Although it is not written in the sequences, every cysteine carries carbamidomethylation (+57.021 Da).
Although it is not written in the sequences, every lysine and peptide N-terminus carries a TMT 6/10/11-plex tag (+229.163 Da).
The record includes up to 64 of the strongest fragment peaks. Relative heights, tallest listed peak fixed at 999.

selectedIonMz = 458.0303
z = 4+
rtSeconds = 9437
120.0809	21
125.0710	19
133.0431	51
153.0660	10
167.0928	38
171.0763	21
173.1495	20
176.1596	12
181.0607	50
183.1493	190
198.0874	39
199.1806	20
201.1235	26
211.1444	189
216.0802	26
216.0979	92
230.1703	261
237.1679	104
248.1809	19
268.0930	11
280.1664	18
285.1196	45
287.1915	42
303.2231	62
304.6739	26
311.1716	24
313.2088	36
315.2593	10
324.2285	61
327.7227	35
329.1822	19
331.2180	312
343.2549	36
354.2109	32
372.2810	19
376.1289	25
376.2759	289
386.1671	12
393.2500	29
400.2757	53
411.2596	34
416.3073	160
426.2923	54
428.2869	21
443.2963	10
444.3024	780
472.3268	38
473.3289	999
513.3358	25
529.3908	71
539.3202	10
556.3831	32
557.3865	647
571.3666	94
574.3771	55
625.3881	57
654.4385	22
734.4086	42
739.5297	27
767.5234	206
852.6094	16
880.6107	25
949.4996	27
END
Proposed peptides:
#1 TIIPLISQCTPK (0.99)
Modifications: only the fixed ones | Elemental formula: C77[13C]8H147N17[15N]2O22S | Theoretical neutral mass: 1828.0898 Da | Mass error: +1.3 ppm | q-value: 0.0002 | Protein match: Malate dehydrogenase, mitochondrial (MDH2, P40926) | Protein positions: 204-215 | Organism: Homo sapiens | Order not shown by the fragments: S7-Q8
Annotated peaks: 473.3289 = y2; 444.3024 = b2; 557.3865 = b3; 331.2180 = b1; 376.2759 = y1; 230.1703 = cleaved tag; 767.5234 = b5; 183.1493 = IP-CO internal; 211.1444 = IP internal; 416.3073 = a2; 237.1679 = y2^2+; 216.0979 = SQ internal; 529.3908 = a3; 303.2231 = a1; 324.2285 = IIP internal; 574.3771 = y3; 426.2923 = b2-H2O; 133.0431 = C(cam) immonium; 734.4086 = y4; 198.0874 = SQ-H2O internal; 411.2596 = PLIS internal; 739.5297 = a5; 949.4996 = y6; 201.1235 = IS internal; 376.1289 = SQC internal; 880.6107 = b6; 311.1716 = ISQ-H2O internal; 654.4385 = b4; 329.1822 = ISQ internal; 852.6094 = a6; 539.3202 = PLISQ internal

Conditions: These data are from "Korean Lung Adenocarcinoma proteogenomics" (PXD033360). The sample analysed here came from Homo sapiens. Proteogenomic study of lung adenocarcinoma in never-smokers lacking EGFR and ALK alterations, integrating genome, transcriptome and TMT-based proteome and phosphoproteome of tumors and adjacent normal tissue. Tumors were classified into proliferation, immune, angiogenesis and metabolism subgroups with distinct outcomes. Each run is one high-pH fraction of a TMT 10-plex set mixing several patients' samples. The sample: material: lung tissue; clinical group: never-smoker lung adenocarcinoma without EGFR or ALK alteration; extract: tryptic peptides, high-pH reversed-phase fraction, global proteome; fraction: 4. Enzymatic digestion was performed using trypsin. Peptides were fragmented with HCD and the spectra were recorded on Q Exactive.